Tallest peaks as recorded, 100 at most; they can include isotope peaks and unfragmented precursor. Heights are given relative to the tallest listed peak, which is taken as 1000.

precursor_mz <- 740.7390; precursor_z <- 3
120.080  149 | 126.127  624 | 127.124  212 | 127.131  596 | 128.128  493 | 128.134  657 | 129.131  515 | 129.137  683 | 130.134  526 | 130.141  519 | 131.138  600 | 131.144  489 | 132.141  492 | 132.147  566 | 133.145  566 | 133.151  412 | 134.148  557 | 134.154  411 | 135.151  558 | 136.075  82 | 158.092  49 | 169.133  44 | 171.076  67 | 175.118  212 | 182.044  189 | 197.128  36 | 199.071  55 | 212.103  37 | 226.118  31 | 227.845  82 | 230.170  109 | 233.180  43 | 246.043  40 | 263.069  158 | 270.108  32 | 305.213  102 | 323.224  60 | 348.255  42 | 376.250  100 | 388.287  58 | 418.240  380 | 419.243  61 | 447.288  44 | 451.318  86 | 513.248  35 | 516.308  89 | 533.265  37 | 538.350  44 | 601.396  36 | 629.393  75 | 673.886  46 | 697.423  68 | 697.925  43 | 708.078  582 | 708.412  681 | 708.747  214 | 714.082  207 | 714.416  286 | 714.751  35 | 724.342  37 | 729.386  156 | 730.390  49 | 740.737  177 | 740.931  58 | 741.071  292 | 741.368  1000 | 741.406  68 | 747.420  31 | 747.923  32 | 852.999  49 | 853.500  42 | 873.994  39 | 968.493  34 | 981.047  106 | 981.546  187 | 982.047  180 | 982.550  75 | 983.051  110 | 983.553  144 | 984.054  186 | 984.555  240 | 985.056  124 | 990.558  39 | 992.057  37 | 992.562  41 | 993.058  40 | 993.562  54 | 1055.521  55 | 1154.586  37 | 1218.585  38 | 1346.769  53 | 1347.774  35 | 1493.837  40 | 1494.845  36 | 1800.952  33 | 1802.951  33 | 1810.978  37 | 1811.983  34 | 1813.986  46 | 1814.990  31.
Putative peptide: (tmtpro)-AAS(ph)IFGGAK(tmtpro)PVDTAAR
ID confidence: very high
Competing matches: -
Molecular formula: C83[13C]14H161N22[15N]4O30P; Mass error: -0.4 ppm; Intensity explained: 74%; Bond coverage: 8 of 15; Organism: Homo sapiens; Order not shown by the fragments: S3-I4, G6-K9, P10-V11, T13-A15
Fragment assignments: immonium F = 120.080, tag reporter = 126.127, tag reporter = 127.124, tag reporter = 127.131, tag reporter = 128.128, tag reporter = 128.134, tag reporter = 129.131, tag reporter = 129.137, tag reporter = 130.134, tag reporter = 130.141, tag reporter = 131.138, tag reporter = 131.144, tag reporter = 132.141, tag reporter = 132.147, tag reporter = 133.145, tag reporter = 133.151, tag reporter = 134.148, tag reporter = 134.154, tag reporter = 135.151, y1-NH3 = 158.092, int PV-CO = 169.133, y1 = 175.118, int PV = 197.128, cleaved tag = 305.213, a1 = 348.255, b1 = 376.250, y4 = 418.240, y4 13C = 419.243, b2 = 447.288, b3-H3PO4 = 516.308, y5 = 533.265, int AK(tmtpro)P = 601.396, b4-H3PO4 = 629.393, y11++ = 673.886, b9-H3PO4++ = 697.423, b9-H3PO4++ 13C = 697.925, prec-H3PO4+++ = 708.078, prec-H3PO4+++ 13C = 708.412, prec-H3PO4+++ 13C2 = 708.747, y7 = 729.386, y7 13C = 730.390, prec+++ = 740.737, prec+++ 13C = 741.071, prec+++ 13C2 = 741.406, y12++ = 747.420, y12++ 13C = 747.923, b12-H3PO4++ = 852.999, b12-H3PO4++ 13C = 853.500, y15-H3PO4++ = 873.994, y11 = 1346.769, y11 13C = 1347.774, y12 = 1493.837, y12 13C = 1494.845, b12 = 1802.951

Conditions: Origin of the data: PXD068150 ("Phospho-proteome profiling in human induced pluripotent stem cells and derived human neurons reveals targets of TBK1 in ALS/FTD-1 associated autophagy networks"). The biological source of the sample is Homo sapiens. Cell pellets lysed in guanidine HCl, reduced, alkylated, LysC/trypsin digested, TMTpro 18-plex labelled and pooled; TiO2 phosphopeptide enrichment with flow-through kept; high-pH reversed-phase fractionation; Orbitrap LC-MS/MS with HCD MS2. Experimental condition: method: TMTpro 18-plex, Orbitrap HCD MS2. Enzymatic digestion was performed using trypsin. The fragmentation method was HCD.